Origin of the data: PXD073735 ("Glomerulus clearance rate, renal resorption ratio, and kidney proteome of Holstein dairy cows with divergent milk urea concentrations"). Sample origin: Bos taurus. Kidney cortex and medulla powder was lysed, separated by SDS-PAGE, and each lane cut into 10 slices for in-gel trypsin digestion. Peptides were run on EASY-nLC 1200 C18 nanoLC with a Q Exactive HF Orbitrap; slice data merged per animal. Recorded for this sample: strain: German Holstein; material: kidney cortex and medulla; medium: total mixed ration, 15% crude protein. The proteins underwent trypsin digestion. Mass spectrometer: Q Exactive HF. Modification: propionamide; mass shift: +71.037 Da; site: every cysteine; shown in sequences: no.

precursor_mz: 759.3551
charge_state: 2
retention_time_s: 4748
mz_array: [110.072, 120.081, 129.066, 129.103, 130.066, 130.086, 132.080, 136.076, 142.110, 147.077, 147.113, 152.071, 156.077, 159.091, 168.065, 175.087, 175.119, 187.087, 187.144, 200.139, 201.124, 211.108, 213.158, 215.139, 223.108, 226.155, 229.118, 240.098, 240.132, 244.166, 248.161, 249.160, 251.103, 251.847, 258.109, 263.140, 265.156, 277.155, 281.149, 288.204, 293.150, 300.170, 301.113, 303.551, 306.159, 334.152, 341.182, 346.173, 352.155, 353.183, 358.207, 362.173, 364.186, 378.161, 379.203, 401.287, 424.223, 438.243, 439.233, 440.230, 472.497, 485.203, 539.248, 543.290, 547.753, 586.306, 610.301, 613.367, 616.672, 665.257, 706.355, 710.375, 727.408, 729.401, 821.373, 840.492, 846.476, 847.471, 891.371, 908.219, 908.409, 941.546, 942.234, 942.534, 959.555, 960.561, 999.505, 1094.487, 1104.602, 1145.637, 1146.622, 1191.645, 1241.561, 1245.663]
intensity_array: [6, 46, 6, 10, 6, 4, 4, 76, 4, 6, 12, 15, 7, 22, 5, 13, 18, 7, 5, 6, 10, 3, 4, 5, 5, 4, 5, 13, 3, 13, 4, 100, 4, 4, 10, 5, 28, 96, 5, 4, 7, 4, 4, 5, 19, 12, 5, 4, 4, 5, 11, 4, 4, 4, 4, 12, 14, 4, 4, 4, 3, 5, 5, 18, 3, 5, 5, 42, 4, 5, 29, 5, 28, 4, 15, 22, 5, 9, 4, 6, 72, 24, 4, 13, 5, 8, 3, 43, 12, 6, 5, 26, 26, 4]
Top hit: YLFWSDYGQNPK
Estimated probability: 99%
Error: -2.0 ppm | Explained intensity: 52% | Cleavages seen: 9 of 11 | Protein's organism: Bos taurus | Observed mass: 1516.696 Da | Order not fixed by the main ion series: Y1-L2, G8-Q9
What each peak is: 120.08 immonium F, 129.10 y1-H2O, 130.09 y1-NH3, 136.08 immonium Y, 147.11 y1, 159.09 immonium W, 226.16 y2-H2O, 244.17 y2, 249.16 a2, 277.16 b2, 341.18 y3-NH3, 358.21 y3, 424.22 b3, 543.29 y5, 547.75 y9++, 610.30 b4, 706.36 y6, 821.37 y7, 891.37 y8-NH3, 908.41 y8, 1094.49 y9, 1241.56 y10